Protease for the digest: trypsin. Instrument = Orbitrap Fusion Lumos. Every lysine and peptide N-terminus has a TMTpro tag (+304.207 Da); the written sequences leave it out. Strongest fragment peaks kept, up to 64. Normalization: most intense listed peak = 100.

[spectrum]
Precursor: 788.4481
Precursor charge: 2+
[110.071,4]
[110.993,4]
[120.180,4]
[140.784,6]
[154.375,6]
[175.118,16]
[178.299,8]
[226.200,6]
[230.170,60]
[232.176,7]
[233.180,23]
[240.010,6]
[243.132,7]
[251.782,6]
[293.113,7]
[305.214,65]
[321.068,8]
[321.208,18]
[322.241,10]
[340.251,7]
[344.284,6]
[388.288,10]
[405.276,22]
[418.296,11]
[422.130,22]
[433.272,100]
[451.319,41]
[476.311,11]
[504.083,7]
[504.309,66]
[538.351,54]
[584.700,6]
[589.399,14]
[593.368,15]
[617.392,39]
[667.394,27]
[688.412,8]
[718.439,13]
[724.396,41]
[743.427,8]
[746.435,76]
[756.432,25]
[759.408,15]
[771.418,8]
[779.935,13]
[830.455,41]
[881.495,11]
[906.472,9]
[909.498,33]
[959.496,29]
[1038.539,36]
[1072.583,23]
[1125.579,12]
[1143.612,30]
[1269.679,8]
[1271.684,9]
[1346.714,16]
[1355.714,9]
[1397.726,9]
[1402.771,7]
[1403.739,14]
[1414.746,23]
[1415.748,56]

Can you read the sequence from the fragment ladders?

The precursor, m/z 788.4481 with charge state 2+, has neutral mass 1574.882 Da.

y ladder as read from the C-terminus, with water plus a proton (19.018) as the base:
y1 451.319: +432.301 = K(+304.21)
y2 538.351: +87.032 = S
y3 667.394: +129.043 = E
y4 830.455: +163.061 = Y
y5 959.496: +129.041 = E
y6 1072.583: +113.087 = L/I
y7 1143.612: +71.029 = A
From the end of the y ladder to the whole peptide (MH+): 432.28 = Q with the terminal +304.21

The b series goes from the N-terminus, and its starting value is a proton (1.007):
b1 433.272: +432.265 = Q with the terminal +304.21
b2 504.309: +71.037 = A
b3 617.392: +113.083 = L/I
b4 746.435: +129.043 = E
b5 909.498: +163.063 = Y
b6 1038.539: +129.041 = E
b7 1125.579: +87.040 = S
Mass difference, last b ion to MH+ minus H2O: 432.30 = K(+304.21)

We match the spectrum to QALEYESK, calculated mass 1574.880 Da. Note that the steps do not separate L from I.

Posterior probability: 0.99
Ions assigned:
451.319  y1
538.351  y2
667.394  y3
830.455  y4
959.496  y5
1072.583  y6
1143.612  y7
433.272  b1
504.309  b2
617.392  b3
746.435  b4
909.498  b5
1038.539  b6
1125.579  b7
405.276  a1
476.311  a2
589.399  a3
718.439  a4
779.935  p-NH3^2
243.132  int(LE)
293.113  int(EY)
305.214  cleaved tag